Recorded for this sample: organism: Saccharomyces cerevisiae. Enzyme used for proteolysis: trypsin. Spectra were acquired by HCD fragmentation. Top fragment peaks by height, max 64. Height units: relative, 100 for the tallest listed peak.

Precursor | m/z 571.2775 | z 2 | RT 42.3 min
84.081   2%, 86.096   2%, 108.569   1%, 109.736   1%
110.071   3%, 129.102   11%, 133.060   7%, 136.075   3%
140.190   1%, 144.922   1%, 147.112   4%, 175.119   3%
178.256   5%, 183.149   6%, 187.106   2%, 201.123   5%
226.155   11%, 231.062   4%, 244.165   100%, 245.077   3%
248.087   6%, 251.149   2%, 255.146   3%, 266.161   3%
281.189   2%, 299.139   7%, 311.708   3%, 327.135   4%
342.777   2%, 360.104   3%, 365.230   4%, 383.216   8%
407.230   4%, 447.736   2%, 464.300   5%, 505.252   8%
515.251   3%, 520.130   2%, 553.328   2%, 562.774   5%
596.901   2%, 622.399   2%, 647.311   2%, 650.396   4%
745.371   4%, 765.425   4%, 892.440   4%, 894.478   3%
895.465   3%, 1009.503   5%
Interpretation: HKVVSVDEDN (0.99)
PTMs: none
Molecular formula: C47H76N14O19
Error: -0.6 ppm
Backbone bonds with an ion: 7 of 9
Precursor neutral mass: 1140.540 Da
Order not fixed by the main ion series: H1-K2, S5-V6
Marked peaks:
84.081   2% imm K-NH3, 86.096   2% n/a, 108.569   1% n/a, 109.736   1% n/a
110.071   3% imm H, 129.102   11% n/a, 133.060   7% y1, 136.075   3% n/a
140.190   1% n/a, 144.922   1% n/a, 147.112   4% n/a, 175.119   3% n/a
178.256   5% n/a, 183.149   6% n/a, 187.106   2% n/a, 201.123   5% n/a
226.155   11% n/a, 231.062   4% y2-NH3, 244.165   100% n/a, 245.077   3% n/a
248.087   6% y2, 251.149   2% n/a, 255.146   3% n/a, 266.161   3% b2
281.189   2% n/a, 299.139   7% n/a, 311.708   3% n/a, 327.135   4% n/a
342.777   2% n/a, 360.104   3% y3-NH3, 365.230   4% b3, 383.216   8% b7^2+
407.230   4% n/a, 447.736   2% b8^2+, 464.300   5% b4, 505.252   8% b9^2+
515.251   3% n/a, 520.130   2% n/a, 553.328   2% n/a, 562.774   5% prec-NH3^2+
596.901   2% n/a, 622.399   2% a6, 647.311   2% n/a, 650.396   4% b6
745.371   4% n/a, 765.425   4% b7, 892.440   4% n/a, 894.478   3% b8
895.465   3% n/a, 1009.503   5% b9